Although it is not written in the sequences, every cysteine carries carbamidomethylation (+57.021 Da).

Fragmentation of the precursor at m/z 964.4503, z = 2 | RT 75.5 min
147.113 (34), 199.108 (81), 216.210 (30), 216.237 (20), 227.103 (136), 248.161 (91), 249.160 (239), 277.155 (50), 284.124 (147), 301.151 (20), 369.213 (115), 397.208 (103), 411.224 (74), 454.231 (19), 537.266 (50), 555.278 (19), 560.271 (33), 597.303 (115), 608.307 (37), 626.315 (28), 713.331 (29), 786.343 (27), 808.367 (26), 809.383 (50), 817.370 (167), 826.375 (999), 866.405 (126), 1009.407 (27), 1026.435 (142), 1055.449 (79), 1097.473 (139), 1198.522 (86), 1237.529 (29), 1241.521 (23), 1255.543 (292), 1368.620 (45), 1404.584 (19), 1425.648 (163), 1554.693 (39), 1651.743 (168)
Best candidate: YIPEGLGTACGPDWYTK - 0.99
Mods: only the fixed ones | Monoisotopic mass: 1926.8822 Da | Precursor error: +2.0 ppm | Share of listed intensity explained: 88% | Bond coverage: 14 of 16 | From protein: Opsin-1, short-wave-sensitive 1 (opn1sw1, Q9W6A9) | Location: 171-187 | Protein's organism: Danio rerio | Measured neutral mass: 1926.886 Da
Matched peaks:
826.375: y15++
1255.543: y11+
249.160: a2+
1651.743: y15+
817.370: y15-H2O++
1425.648: y13+
284.124: internal PEG
1026.435: y8+
1097.473: y9+
227.103: internal PE
866.405: y7+
597.303: y4+
397.208: internal IPEG
248.161: y2+
1198.522: y10+
199.108: internal PE-CO
411.224: y3+
809.383: y6+
277.155: b2+
1368.620: y12+
1554.693: y14+
147.113: y1+
560.271: b5+
713.331: y13++
1237.529: y11-H2O+
1009.407: y8-NH3+
555.278: internal PEGLGT
454.231: internal PEGLG

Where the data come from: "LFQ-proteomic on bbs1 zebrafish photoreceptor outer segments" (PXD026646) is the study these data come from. The material is from Danio rerio. Outer segments isolated from dissected retinae, sucrose gradient enrichment, iST kit digestion (trypsin), iRT spike-in; nanoLC C18 (M-Class) on Q Exactive HF-X, DDA top20 HCD, label-free quantification. Sample details: material: photoreceptor outer segments (retina); genotype: wild type sibling; time: adult, 5 months; extract: sucrose gradient enriched outer segments. Digestion enzyme: trypsin. Which fragmentation method? HCD.